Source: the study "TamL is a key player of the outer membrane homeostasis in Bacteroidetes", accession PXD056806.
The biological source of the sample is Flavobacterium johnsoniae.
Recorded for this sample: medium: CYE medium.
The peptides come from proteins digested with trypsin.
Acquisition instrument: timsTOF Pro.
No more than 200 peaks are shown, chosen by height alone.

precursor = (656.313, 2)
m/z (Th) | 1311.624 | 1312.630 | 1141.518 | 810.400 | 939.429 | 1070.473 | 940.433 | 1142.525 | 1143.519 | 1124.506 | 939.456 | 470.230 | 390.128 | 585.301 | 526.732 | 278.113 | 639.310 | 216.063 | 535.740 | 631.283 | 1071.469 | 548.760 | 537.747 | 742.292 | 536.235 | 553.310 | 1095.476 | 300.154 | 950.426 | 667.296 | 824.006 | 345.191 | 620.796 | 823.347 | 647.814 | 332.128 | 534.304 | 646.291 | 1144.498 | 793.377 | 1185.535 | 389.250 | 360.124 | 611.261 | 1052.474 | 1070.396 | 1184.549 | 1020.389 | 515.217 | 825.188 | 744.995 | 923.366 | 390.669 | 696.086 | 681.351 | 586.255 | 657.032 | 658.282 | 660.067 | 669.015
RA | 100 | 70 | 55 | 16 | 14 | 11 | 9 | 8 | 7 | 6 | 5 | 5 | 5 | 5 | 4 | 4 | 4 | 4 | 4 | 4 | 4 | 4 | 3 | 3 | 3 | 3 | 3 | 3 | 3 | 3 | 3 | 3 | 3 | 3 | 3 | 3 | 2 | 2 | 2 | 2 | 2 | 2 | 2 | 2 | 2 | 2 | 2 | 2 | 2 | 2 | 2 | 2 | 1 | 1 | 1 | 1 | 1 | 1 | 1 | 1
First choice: AVAMEEEYNKK (99%)
Modified residues: none; Formula: C56H90N14O20S; Intensity explained: 80%; Bonds covered: 7 of 10; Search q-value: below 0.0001; Source protein: Lon protease (lon, A5FG89); Residues: 593-603; Protein's organism: Flavobacterium johnsoniae; Precursor neutral mass: 1310.611 Da; Order not fixed by the main ion series: E7-Y8, N9-K11
What each peak is: 389.25 = y3 | 681.35 = y5 | 810.40 = y6 | 939.43 = y7 | 470.23 = y7(2+) | 1070.47 = y8 | 535.74 = y8(2+) | 1141.52 = y9 | 620.80 = y10(2+) | 631.28 = b6 | 923.37 = b8 | 534.30 = y4-H2O | 793.38 = y6-NH3 | 1052.47 = y8-H2O | 526.73 = y8-H2O(2+) | 1124.51 = y9-NH3 | 742.29 = b7-H2O | 1020.39 = b9-NH3 | 647.81 = p-NH3(2+) | 1311.62 = p | 278.11 = int YN | 332.13 = int AME | 940.43 = y7+i | 1071.47 = y8+i | 1142.53 = y9+i | 1143.52 = y9+2i | 1312.63 = p+i